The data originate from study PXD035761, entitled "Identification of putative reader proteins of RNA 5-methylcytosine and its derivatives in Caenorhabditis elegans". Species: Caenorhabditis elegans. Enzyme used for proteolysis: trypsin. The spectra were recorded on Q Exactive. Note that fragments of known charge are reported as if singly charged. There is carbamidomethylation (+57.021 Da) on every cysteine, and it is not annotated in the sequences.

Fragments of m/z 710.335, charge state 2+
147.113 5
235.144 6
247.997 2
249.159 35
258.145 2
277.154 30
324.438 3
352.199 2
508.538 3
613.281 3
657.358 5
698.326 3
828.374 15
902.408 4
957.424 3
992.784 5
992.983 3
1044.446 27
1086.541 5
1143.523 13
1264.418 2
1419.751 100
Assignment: IYVSEGGTYSSEK
How sure: 0.99
Modified residues: none | Chemical formula: C62H94N14O24 | Share of listed intensity explained: 48% | Measured neutral mass: 1418.655 Da | Residues whose order the peaks leave open: I1-Y2, G6-T8, Y9-E12
Fragment matches: {"147.113": "y1", "249.159": "a2", "258.145": "y2-H2O", "277.154": "b2", "613.281": "y5", "828.374": "y8", "957.424": "y9", "1044.446": "y10", "1143.523": "y11"}